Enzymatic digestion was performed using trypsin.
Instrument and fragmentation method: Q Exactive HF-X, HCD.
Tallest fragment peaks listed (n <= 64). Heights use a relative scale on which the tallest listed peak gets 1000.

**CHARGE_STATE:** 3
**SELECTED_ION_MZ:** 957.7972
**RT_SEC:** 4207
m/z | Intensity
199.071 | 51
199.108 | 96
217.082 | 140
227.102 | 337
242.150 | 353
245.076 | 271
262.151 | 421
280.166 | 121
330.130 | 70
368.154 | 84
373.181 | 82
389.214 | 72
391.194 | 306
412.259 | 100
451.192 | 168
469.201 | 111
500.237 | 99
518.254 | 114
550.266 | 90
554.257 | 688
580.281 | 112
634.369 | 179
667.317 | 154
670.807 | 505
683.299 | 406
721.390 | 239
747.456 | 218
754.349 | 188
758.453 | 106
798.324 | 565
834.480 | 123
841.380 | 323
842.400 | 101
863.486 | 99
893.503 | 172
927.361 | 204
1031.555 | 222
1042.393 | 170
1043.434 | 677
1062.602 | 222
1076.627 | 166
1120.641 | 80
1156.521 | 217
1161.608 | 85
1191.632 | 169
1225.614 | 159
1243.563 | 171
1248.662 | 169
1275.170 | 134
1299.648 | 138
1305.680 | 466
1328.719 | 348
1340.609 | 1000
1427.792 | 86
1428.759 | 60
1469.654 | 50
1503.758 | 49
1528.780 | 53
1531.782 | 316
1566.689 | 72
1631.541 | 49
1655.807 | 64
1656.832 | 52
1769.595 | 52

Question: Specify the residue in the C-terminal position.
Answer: Arginine [R].

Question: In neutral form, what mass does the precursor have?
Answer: With 1.00728 as the proton mass, (m/z − 1.00728) × 3 = 2870.370 Da.

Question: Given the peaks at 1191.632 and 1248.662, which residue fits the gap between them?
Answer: The residue mass of glycine (G) is 57.021, which matches the gap of 57.030.

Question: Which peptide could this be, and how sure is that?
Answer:
1. AQLLHALSLDEGGPEPSLSDSSSGGSFGR, probability 99%

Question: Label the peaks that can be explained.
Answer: 199.108 (internal-PE-28) | 217.082 (internal-DE-28) | 227.102 (internal-PE) | 242.150 (internal-QL) | 245.076 (internal-DE) | 500.237 (internal-PSLSD) | 580.281 (y6) | 634.369 (b6) | 667.317 (y7) | 670.807 (y14^2) | 747.456 (b7) | 754.349 (y8) | 834.480 (b8) | 841.380 (y9) | 1043.434 (y11) | 1062.602 (b10) | 1156.521 (y12) | 1191.632 (b11) | 1243.563 (y13) | 1248.662 (b12) | 1305.680 (b13) | 1340.609 (y14) | 1469.654 (y15) | 1531.782 (b15) | 1566.689 (y16)

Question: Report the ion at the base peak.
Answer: Assignment for m/z 1340.609: y14, i.e. the last 14 residues (PSLSDSSSGGSFGR), charge 1+.

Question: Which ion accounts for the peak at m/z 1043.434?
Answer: The ion observed at m/z 1043.434 is y11. It represents the last 11 residues (SDSSSGGSFGR), charge 1+.

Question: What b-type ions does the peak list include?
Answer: b6, b7, b8, b10, b11, b12, b13 and b15.

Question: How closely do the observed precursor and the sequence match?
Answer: The expected m/z is 957.7967, making the error +0.5 ppm.